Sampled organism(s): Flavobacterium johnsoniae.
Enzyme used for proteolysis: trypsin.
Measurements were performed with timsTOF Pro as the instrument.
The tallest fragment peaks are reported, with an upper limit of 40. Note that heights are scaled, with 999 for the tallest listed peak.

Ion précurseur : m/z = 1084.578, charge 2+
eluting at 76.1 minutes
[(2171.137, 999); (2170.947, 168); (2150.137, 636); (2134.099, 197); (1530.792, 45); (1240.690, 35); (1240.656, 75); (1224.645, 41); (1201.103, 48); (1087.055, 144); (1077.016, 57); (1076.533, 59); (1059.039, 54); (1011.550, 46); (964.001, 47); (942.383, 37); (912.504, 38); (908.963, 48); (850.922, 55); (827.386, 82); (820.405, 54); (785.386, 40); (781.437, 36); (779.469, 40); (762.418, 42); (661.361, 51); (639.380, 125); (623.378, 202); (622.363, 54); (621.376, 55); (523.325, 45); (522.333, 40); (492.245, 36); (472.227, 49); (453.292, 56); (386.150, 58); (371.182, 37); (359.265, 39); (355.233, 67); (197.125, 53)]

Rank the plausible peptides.
QLILGNGTMQTTMGVTYLVK (confidence 99%)

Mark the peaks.
y5: 623.38
b6: 639.38
y11: 1240.66
b3: 355.23
b6-H2O: 621.38
y16++: 850.92
y18++: 964.00
y9: 1011.55
y4: 522.33
y7: 779.47
y3: 359.27

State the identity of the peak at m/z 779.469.
Assignment for m/z 779.469: y7, i.e. the last 7 residues (GVTYLVK), charge 1+.

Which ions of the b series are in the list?
b3 and b6.

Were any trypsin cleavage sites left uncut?
No.